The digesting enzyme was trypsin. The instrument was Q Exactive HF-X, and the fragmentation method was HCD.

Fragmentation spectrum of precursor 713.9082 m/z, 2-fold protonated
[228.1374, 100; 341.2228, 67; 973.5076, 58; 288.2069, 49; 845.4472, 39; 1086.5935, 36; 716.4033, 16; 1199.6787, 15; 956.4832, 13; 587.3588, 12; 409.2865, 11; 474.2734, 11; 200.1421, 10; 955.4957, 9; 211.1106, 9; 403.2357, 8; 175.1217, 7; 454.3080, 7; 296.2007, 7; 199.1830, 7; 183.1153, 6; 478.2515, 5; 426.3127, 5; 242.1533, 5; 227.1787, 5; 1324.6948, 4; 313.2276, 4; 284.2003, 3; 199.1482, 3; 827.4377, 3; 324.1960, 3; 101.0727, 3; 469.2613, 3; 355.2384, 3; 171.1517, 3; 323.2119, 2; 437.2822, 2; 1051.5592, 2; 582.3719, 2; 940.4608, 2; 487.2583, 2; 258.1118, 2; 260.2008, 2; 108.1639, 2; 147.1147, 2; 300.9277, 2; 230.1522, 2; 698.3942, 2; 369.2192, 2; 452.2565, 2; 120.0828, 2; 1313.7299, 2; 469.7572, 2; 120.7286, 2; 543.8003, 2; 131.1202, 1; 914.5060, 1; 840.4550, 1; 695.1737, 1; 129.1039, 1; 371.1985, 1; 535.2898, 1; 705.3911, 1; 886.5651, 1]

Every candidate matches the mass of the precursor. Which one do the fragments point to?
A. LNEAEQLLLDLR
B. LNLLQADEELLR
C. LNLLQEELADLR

C: LNLLQEELADLR. Matched fragment ions of the b and y series: 6 for A, 13 for B and 18 for C.

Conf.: 0.99
What each peak is: [(228.1374, "b2"), (341.2228, "b3"), (973.5076, "y8"), (288.2069, "y2"), (845.4472, "y7"), (1086.5935, "y9"), (716.4033, "y6"), (1199.6787, "y10"), (956.4832, "y8-NH3"), (587.3588, "y5"), (474.2734, "y4"), (200.1421, "a2"), (955.4957, "y8-H2O"), (211.1106, "b2-NH3"), (403.2357, "y3"), (175.1217, "y1"), (454.3080, "b4"), (199.1830, "int LL-CO"), (478.2515, "y8-H2O^2"), (426.3127, "a4"), (242.1533, "int LQ"), (227.1787, "int LL"), (313.2276, "a3"), (827.4377, "y7-H2O"), (324.1960, "b3-NH3"), (101.0727, "immonium Q"), (355.2384, "int LLQ"), (323.2119, "b3-H2O"), (437.2822, "b4-NH3"), (582.3719, "b5"), (487.2583, "y8^2"), (258.1118, "int QE"), (698.3942, "y6-H2O"), (1313.7299, "y11"), (543.8003, "y9^2"), (840.4550, "b7"), (371.1985, "int LQE"), (535.2898, "y9-NH3^2"), (705.3911, "prec-NH3^2")]